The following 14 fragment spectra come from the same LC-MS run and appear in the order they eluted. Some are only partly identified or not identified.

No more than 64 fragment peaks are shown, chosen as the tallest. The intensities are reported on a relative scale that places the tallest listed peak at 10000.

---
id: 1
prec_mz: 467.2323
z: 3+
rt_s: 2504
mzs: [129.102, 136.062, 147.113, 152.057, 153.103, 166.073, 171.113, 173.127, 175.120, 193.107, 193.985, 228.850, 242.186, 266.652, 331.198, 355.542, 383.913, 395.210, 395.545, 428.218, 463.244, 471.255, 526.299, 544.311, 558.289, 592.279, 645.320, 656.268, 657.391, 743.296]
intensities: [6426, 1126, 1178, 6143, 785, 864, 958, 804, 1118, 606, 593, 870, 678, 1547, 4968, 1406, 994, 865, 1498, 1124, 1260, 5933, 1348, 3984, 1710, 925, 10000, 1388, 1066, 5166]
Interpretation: KIQSSLSSAS[Phospho]PSK (prob. 98%)
Calculated monoisotopic mass: 1398.6756 Da | Matched intensity: 65% | Organism: Homo sapiens
Peak assignments:
y1-H2O: 129.102
y1: 147.113
b2: 242.186
y3: 331.198
y5-H3PO4: 471.255
b5-H2O: 526.299
b5: 544.311
y6-H3PO4: 558.289
y7-H3PO4: 645.320
y6: 656.268
b6: 657.391
y7: 743.296

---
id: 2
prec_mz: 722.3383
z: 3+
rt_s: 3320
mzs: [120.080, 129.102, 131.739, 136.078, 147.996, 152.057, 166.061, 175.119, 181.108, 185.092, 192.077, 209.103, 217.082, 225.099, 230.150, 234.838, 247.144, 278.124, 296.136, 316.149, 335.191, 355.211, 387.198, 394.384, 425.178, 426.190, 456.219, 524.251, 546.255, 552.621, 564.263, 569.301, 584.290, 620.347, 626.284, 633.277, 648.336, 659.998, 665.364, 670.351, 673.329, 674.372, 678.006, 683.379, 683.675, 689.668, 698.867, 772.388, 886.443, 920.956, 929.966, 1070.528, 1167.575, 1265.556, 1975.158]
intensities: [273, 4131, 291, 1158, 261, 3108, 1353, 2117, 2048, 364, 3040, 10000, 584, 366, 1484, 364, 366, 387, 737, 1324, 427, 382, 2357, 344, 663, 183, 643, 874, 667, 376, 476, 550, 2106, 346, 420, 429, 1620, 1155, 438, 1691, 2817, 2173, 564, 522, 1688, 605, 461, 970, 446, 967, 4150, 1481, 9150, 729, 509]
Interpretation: AHSEVFTKPSGQQTLS[Phospho]PDR (prob. 99%)
Calculated monoisotopic mass: 2163.9950 Da | Matched intensity: 63% | Organism: Homo sapiens
Peak assignments:
imm F: 120.080
y1: 175.119
a2: 181.108
internal-PS: 185.092
b2: 209.103
internal-SE: 217.082
internal-HS: 225.099
internal-TK: 230.150
internal-VF: 247.144
b3-H2O: 278.124
b3: 296.136
internal-SEV: 316.149
y3: 387.198
b4: 425.178
y4-H3PO4: 456.219
b5: 524.251
y5-H3PO4: 569.301
y11-H3PO4^2: 584.290
y11^2: 633.277
y12-H3PO4^2: 648.336
y6-H3PO4: 670.351
y13-H3PO4^2: 698.867
y14-H3PO4^2: 772.388
y16-H3PO4^2: 886.443
y17-H3PO4^2: 929.966
y10-H3PO4: 1070.528
y11-H3PO4: 1167.575
y11: 1265.556

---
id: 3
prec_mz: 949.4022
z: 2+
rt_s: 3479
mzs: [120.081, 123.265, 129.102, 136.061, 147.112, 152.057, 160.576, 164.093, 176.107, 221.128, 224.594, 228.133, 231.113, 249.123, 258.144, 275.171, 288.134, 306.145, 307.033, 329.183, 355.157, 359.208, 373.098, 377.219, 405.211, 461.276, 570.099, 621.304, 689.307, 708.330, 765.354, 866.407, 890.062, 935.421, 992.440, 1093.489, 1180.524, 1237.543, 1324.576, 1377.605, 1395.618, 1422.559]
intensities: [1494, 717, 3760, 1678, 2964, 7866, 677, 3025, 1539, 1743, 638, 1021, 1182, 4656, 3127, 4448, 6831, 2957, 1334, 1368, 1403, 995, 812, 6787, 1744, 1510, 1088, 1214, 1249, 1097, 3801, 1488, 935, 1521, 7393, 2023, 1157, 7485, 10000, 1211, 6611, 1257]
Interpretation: FTGVASGSTGS[Phospho]TGSC[Carbamidomethyl]SVGAK (prob. 95%)
Calculated monoisotopic mass: 1896.7925 Da | Matched intensity: 78% | Organism: Homo sapiens
Peak assignments:
imm F: 120.081
y1-H2O: 129.102
y1: 147.112
a2: 221.128
internal-GVA: 228.133
b2-H2O: 231.113
b2: 249.123
y3-NH3: 258.144
y3: 275.171
b3-H2O: 288.134
b3: 306.145
internal-TGVA: 329.183
a4: 377.219
b4: 405.211
y5: 461.276
y6: 621.304
y7: 708.330
y8: 765.354
y9: 866.407
y10-H3PO4: 935.421
y11-H3PO4: 992.440
y12-H3PO4: 1093.489
y13-H3PO4: 1180.524
y14-H3PO4: 1237.543
y15-H3PO4: 1324.576
y16-H3PO4: 1395.618
y15: 1422.559

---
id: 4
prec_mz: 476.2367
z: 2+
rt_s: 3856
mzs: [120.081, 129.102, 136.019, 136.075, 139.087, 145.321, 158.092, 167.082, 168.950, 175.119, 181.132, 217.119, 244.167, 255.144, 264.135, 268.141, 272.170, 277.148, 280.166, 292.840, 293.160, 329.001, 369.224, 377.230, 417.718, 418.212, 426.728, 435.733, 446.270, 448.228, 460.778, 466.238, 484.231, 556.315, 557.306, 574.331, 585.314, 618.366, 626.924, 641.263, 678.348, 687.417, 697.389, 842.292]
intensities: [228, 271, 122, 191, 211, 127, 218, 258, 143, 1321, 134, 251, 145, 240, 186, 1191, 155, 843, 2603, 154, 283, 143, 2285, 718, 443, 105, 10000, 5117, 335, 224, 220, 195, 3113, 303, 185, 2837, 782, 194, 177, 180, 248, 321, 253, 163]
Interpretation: KS[Phospho]VSTPPR (prob. 75%); or VKS[Phospho]STPPR (prob. 15%)
Peak assignments, taking the likeliest candidate:
y1-NH3: 158.092
y1: 175.119
y2-NH3: 255.144
y2: 272.170
y3: 369.224
y5: 557.306

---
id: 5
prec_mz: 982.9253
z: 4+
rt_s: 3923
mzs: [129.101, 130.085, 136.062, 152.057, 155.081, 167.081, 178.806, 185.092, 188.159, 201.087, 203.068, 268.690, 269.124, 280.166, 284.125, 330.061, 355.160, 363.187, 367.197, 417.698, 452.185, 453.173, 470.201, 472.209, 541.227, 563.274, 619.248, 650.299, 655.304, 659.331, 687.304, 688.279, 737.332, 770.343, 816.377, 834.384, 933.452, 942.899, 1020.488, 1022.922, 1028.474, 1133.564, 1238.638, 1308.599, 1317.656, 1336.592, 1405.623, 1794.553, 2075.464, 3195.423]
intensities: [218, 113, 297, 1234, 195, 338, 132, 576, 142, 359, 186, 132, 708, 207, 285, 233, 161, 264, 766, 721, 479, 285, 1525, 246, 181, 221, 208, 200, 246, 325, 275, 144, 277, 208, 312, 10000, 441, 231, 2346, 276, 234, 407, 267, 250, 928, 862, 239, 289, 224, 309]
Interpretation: AETASQSQRS[Phospho]PISDNSGC[Carbamidomethyl]DAPGNSNPSLSVPSSAESEK (prob. 50%); or AET[Phospho]ASQSQRSPISDNSGC[Carbamidomethyl]DAPGNSNPSLSVPSSAESEK (prob. 15%); or AETASQS[Phospho]QRSPISDNSGC[Carbamidomethyl]DAPGNSNPSLSVPSSAESEK (prob. 10%); or AETAS[Phospho]QSQRSPISDNSGC[Carbamidomethyl]DAPGNSNPSLSVPSSAESEK (prob. 10%)
Organism: Homo sapiens
Peak assignments, taking the likeliest candidate:
y1-H2O: 129.101
y1-NH3: 130.085
internal-PG: 155.081
internal-PS-H2O: 167.081
internal-PS: 185.092
b2: 201.087
internal-SD: 203.068
internal-PGN: 269.124
b3-H2O: 284.125
b4-H2O: 355.160
y3: 363.187
y8^2: 417.698
internal-PGNSN: 470.201
y5: 563.274
y6: 650.299
y13^2: 659.331
y7: 737.332
y8-H2O: 816.377
y8: 834.384
y9: 933.452
y10: 1020.488
b10-H3PO4: 1028.474
y11: 1133.564
a12: 1308.599
y13: 1317.656
b12: 1336.592
b13-H2O: 1405.623

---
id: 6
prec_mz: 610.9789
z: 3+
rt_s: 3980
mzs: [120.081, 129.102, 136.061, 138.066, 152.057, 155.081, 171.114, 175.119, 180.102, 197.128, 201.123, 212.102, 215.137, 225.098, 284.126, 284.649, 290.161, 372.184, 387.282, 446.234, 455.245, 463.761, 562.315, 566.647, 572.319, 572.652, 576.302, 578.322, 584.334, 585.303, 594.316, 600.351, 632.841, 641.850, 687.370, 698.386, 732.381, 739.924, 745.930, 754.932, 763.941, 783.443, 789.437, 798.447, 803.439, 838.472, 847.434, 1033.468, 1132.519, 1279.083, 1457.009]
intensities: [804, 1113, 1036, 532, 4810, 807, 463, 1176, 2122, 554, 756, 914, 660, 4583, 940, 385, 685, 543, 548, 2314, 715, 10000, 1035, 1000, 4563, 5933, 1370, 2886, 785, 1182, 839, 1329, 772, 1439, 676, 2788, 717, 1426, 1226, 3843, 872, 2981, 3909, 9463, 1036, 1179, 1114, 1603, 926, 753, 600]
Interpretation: HSLLLSSS[Phospho]PNRIPSSR (prob. 55%); or HSLLLS[Phospho]SSPNRIPSSR (prob. 20%); or HSLLLSS[Phospho]SPNRIPSSR (prob. 15%)
Peak assignments, taking the likeliest candidate:
y1: 175.119
internal-SL: 201.123
internal-PN: 212.102
b2: 225.098
y4: 446.234
y8-NH3^2: 455.245
y8^2: 463.761
prec-H3PO4^3: 578.322
y11-H3PO4^2: 585.303
y12-H3PO4^2: 641.850
y14-H3PO4^2: 754.932
y15-H3PO4^2: 798.447
y15^2: 847.434

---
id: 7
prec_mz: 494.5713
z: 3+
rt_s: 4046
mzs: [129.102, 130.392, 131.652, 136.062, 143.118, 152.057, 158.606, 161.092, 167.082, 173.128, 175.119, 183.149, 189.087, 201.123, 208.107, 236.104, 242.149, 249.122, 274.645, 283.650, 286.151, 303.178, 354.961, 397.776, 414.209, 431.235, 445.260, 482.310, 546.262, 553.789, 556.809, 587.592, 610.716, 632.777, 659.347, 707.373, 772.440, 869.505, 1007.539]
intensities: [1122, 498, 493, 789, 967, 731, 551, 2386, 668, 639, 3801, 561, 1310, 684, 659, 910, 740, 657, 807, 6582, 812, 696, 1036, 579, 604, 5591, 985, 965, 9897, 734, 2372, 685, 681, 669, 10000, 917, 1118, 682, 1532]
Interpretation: TSAVSS[Phospho]PLLDQQR (prob. 50%); or TSAVS[Phospho]SPLLDQQR (prob. 50%)
Organism: Homo sapiens
Peak assignments, taking the likeliest candidate:
a2: 161.092
y1: 175.119
b2: 189.087
y2-NH3: 286.151
y2: 303.178
y3-NH3: 414.209
y3: 431.235
y4: 546.262
y5: 659.347

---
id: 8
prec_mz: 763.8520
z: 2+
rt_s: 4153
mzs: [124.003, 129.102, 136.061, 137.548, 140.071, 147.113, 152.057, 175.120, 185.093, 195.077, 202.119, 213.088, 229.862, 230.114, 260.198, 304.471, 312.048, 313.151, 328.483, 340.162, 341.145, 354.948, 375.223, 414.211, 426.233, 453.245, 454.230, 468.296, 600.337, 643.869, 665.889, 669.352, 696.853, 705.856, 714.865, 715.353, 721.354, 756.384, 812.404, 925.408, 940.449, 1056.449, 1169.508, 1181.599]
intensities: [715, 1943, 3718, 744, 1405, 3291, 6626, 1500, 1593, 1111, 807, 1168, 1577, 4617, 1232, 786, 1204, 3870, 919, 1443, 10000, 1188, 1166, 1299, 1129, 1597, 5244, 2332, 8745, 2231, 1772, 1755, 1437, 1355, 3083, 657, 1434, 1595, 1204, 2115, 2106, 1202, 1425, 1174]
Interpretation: QTGALMASS[Phospho]PQDIK (prob. 90%); or QTGALMAS[Phospho]SPQDIK (prob. 5%)
Calculated monoisotopic mass: 1525.6848 Da | Matched intensity: 55% | Organism: Homo sapiens
Peak assignments, taking the likeliest candidate:
y1-H2O: 129.102
y1: 147.113
a2: 202.119
b2-NH3: 213.088
b2: 230.114
y2: 260.198
b4-H2O: 340.162
b4-NH3: 341.145
y3: 375.223
y8-H3PO4^2: 414.211
b5-H2O: 453.245
b5-NH3: 454.230
y5: 600.337
y6-H3PO4: 669.352
prec-H3PO4^2: 714.865
y7-H3PO4: 756.384
y8: 925.408
y9: 1056.449
y10: 1169.508

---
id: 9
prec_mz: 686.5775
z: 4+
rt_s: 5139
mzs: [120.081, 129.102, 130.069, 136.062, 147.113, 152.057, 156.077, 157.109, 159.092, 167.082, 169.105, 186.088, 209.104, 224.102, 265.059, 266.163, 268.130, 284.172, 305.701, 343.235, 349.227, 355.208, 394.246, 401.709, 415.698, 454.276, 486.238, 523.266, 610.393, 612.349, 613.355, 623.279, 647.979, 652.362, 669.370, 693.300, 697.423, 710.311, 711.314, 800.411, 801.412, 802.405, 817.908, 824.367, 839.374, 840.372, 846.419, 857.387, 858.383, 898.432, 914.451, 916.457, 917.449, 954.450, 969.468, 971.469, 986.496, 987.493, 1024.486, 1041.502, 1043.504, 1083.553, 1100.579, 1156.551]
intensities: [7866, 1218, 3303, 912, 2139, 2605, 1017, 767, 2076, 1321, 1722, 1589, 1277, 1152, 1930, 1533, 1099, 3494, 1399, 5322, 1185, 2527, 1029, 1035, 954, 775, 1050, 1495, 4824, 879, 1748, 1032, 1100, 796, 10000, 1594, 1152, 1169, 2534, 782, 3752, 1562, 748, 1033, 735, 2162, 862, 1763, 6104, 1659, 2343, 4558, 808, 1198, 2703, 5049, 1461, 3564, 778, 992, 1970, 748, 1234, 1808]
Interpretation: KPPAPPS[Phospho]PVQSQS[Phospho]PSTNWSPAVPVK (prob. 30%); or KPPAPPS[Phospho]PVQS[Phospho]QSPSTNWSPAVPVK (prob. 10%); or KPPAPPS[Phospho]PVQSQSPS[Phospho]TNWSPAVPVK (prob. 5%); or other (prob. 55%)
Peak assignments, taking the likeliest candidate:
y1-H2O: 129.102
y1: 147.113
imm W: 159.092
y6^2: 305.701
y3: 343.235
b4: 394.246
y6: 610.393
y7: 697.423

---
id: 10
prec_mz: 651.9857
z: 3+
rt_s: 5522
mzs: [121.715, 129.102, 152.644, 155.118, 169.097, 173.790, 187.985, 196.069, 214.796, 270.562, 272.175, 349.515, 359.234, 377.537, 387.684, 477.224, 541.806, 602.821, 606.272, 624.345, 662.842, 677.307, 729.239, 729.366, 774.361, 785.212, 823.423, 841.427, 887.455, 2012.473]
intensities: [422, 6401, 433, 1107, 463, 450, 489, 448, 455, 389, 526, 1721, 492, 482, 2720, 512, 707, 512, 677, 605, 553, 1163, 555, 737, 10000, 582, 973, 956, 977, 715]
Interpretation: S[Phospho]LSELESLKLPAESNEK (prob. 45%); or SLS[Phospho]ELESLKLPAESNEK (prob. 25%); or SLSELES[Phospho]LKLPAESNEK (prob. 15%)
Organism: Homo sapiens
Peak assignments, taking the likeliest candidate:
y1-H2O: 129.102
internal-PA: 169.097
y7^2: 387.684
y4: 477.224
b10-H3PO4^2: 541.806
y5: 606.272
y6: 677.307
y7: 774.361
b8-H3PO4: 841.427

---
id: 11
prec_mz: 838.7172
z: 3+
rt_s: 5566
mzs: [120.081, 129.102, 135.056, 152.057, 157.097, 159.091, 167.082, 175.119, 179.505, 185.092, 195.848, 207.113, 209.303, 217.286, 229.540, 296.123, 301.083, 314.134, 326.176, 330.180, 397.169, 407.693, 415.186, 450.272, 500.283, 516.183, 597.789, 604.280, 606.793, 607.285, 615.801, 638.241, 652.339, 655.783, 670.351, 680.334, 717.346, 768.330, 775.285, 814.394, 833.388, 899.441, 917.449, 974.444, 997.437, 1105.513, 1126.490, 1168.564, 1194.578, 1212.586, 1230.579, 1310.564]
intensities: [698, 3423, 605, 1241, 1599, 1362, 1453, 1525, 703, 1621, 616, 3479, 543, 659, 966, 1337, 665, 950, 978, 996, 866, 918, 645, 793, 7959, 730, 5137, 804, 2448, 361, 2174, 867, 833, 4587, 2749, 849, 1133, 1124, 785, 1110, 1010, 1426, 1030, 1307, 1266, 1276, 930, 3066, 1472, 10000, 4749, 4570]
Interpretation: SFNSDSPSIIGVPSETQTS[Phospho]PVER (prob. 75%); or SFNSDSPSIIGVPSETQT[Phospho]SPVER (prob. 15%)
Organism: Homo sapiens
Peak assignments, taking the likeliest candidate:
imm F: 120.081
internal-GV-CO: 129.102
internal-GV: 157.097
internal-SP-H2O: 167.082
y1: 175.119
internal-SP: 185.092
a2: 207.113
internal-PSE-H2O: 296.123
internal-PSE: 314.134
internal-PSET: 415.186
y4: 500.283
y11-H3PO4^2: 606.793
b6: 638.241
y11^2: 655.783
y6-H3PO4: 670.351
y6: 768.330
y8: 997.437
b11: 1105.513
y9: 1126.490
y11-H3PO4: 1212.586
y11: 1310.564

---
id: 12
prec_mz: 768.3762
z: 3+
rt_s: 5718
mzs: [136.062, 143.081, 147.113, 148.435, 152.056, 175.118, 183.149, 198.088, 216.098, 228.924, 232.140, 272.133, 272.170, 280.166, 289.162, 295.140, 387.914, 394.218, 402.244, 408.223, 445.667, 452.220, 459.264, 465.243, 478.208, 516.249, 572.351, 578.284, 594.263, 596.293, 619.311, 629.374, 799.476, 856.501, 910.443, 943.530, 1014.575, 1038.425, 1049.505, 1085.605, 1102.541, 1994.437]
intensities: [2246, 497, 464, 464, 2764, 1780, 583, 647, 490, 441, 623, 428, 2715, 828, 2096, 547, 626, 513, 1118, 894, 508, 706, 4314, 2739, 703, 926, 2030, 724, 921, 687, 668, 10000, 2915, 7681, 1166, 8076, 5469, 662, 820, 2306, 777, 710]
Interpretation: GAS[Phospho]PLGPGSAAGSGAAASGGLGLGLGGR (prob. 35%); or GASPLGPGS[Phospho]AAGSGAAASGGLGLGLGGR (prob. 30%); or GASPLGPGSAAGS[Phospho]GAAASGGLGLGLGGR (prob. 30%)
Organism: Homo sapiens
Peak assignments, taking the likeliest candidate:
internal-AA: 143.081
y1: 175.118
b3-H3PO4: 198.088
internal-GSA: 216.098
y2: 232.140
y3-NH3: 272.133
y3: 289.162
b4-H3PO4: 295.140
y4: 402.244
b5-H3PO4: 408.223
y5: 459.264
b6-H3PO4: 465.243
y6: 572.351
b8-H3PO4: 619.311
y7: 629.374
y9: 799.476
y10: 856.501
y11: 943.530
y12: 1014.575
b14-H3PO4: 1049.505
y13: 1085.605

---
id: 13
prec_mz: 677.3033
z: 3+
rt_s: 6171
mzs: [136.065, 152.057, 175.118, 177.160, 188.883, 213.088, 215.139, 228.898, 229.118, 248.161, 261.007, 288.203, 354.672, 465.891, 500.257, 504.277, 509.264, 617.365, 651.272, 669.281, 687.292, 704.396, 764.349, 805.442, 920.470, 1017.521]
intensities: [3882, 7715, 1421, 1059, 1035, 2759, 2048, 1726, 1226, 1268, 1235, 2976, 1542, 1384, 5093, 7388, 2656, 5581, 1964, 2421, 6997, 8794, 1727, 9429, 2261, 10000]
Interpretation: GSGDTSS[Phospho]LIDPDTSLSELR (prob. 30%); or GSGDTS[Phospho]SLIDPDTSLSELR (prob. 30%); or GS[Phospho]GDTSSLIDPDTSLSELR (prob. 20%); or GSGDT[Phospho]SSLIDPDTSLSELR (prob. 15%)
Organism: Homo sapiens
Peak assignments, taking the likeliest candidate:
y1: 175.118
internal-DP: 213.088
internal-ID: 229.118
y2: 288.203
y9-H2O^2: 500.257
y4: 504.277
y9^2: 509.264
y5: 617.365
b8-H3PO4: 687.292
y6: 704.396
y7: 805.442
y8: 920.470
y9: 1017.521

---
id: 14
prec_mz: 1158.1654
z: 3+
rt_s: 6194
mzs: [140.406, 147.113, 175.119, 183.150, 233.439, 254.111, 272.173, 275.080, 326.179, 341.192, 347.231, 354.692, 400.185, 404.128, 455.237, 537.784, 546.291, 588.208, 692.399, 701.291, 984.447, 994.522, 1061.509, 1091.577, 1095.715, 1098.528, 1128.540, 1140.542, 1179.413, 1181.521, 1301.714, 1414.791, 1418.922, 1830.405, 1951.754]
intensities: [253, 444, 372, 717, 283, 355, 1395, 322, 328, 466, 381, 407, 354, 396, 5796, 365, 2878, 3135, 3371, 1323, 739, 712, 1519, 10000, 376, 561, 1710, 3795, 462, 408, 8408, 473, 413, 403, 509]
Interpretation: C[Carbamidomethyl]NPSNSS[Phospho]PSSAAC[Carbamidomethyl]APSC[Carbamidomethyl]AGDLPLPSNTPTFSIK (prob. 45%); or C[Carbamidomethyl]NPSNS[Phospho]SPSSAAC[Carbamidomethyl]APSC[Carbamidomethyl]AGDLPLPSNTPTFSIK (prob. 10%); or C[Carbamidomethyl]NPS[Phospho]NSSPSSAAC[Carbamidomethyl]APSC[Carbamidomethyl]AGDLPLPSNTPTFSIK (prob. 10%); or C[Carbamidomethyl]NPSNSSPSSAAC[Carbamidomethyl]APS[Phospho]C[Carbamidomethyl]AGDLPLPSNTPTFSIK (prob. 10%); or other (prob. 25%)
Peak assignments, taking the likeliest candidate:
y1: 147.113
b2: 275.080
y3: 347.231
internal-PSNT: 400.185
y10^2: 546.291
internal-PSC[Carbamidomethyl]AGD: 588.208
y6: 692.399
y9: 994.522
y10: 1091.577
y12: 1301.714
y13: 1414.791

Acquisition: Species of origin: Homo sapiens. Conditions of this sample: strain: Nalm-6; material: leukaemia cells isolated from co-culture; health: acute lymphoblastic leukaemia; medium: RPMI 1640 with 10% FBS; extract: phosphopeptides (TiO2 enrichment). The proteins were cleaved with trypsin. Analysis was carried out on Q Exactive.